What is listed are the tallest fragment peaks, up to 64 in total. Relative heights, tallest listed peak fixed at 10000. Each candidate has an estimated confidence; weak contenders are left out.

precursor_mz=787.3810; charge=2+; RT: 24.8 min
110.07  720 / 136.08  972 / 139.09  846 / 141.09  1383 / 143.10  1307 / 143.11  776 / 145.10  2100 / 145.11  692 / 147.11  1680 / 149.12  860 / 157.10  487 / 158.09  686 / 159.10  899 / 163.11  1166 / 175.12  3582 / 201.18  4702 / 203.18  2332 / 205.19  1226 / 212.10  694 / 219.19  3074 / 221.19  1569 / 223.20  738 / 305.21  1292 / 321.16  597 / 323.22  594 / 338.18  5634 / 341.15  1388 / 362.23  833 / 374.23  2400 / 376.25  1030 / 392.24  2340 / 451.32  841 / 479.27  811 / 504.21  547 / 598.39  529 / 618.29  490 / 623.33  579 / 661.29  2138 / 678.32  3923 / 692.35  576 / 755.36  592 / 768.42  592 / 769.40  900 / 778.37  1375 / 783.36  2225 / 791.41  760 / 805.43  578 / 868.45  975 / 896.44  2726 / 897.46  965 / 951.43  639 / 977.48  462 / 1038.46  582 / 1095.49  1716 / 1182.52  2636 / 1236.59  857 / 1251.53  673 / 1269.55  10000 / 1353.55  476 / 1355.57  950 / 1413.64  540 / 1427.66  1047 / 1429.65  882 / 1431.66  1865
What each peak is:
m/z 175.12: y1
m/z 338.18: y2
m/z 678.32: y5
m/z 791.41: y6
m/z 951.43: y7
m/z 1038.46: y8
m/z 1095.49: y9
m/z 1182.52: y10
m/z 392.24: b1
m/z 479.27: b2
m/z 623.33: b4
m/z 783.36: b5
m/z 896.44: b6
m/z 1236.59: b9
m/z 158.09: y1-NH3
m/z 321.16: y2-NH3
m/z 661.29: y5-NH3
m/z 868.45: a6
m/z 778.37: precursor-H2O^2
m/z 341.15: internal PNE
m/z 504.21: internal PNEY
m/z 136.08: immonium Y
Putative peptide: [iTRAQ8plex]-SSGSC[Carbamidomethyl]IPNEYR [0.99]
Mods: an iTRAQ 8-plex tag on the N-terminus and carbamidomethylation on C5
Calculated mass: 1572.7509 Da
Error: -2.2 ppm
Organism: Penaeus vannamei
Neutral mass: 1572.747 Da
Peptide ends: one end was not made by the enzyme

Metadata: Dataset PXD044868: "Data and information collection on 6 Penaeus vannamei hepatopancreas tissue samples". The analysed material came from Penaeus vannamei. The enzyme used for digestion was trypsin. Recorded on Q Exactive HF.